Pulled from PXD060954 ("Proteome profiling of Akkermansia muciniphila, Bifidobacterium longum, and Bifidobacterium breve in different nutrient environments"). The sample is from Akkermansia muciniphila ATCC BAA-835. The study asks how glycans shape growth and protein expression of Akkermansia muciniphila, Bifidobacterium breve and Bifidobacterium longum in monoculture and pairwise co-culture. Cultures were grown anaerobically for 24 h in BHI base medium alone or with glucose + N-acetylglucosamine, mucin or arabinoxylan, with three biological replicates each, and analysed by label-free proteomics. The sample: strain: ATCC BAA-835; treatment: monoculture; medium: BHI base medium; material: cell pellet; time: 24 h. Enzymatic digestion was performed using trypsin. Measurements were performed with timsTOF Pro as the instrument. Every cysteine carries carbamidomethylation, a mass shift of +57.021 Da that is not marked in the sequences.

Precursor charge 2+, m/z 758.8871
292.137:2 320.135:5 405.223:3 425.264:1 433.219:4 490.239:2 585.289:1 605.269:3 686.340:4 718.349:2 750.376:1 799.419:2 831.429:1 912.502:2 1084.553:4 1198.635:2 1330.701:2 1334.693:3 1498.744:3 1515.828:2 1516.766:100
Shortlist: {"[Gln->pyro-Glu]-QAHIGDIITCHIR": "99%"}
Formula: C65H105N21O19S
Theoretical neutral mass: 1515.7616 Da
Precursor error: -1.3 ppm
Share of listed intensity explained: 95%
Backbone bonds with an ion: 9 of 12
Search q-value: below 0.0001
Taxon: Akkermansia muciniphila
Residues the ladder does not order: Q1-A2, H11-R13
Peak assignments: 425.264 y3, 585.289 y4, 686.340 y5, 799.419 y6, 912.502 y7, 1084.553 y9, 1334.693 y11, 320.135 b3, 433.219 b4, 490.239 b5, 605.269 b6, 718.349 b7, 831.429 b8, 292.137 a3, 405.223 a4, 750.376 p-17^2+, 1516.766 p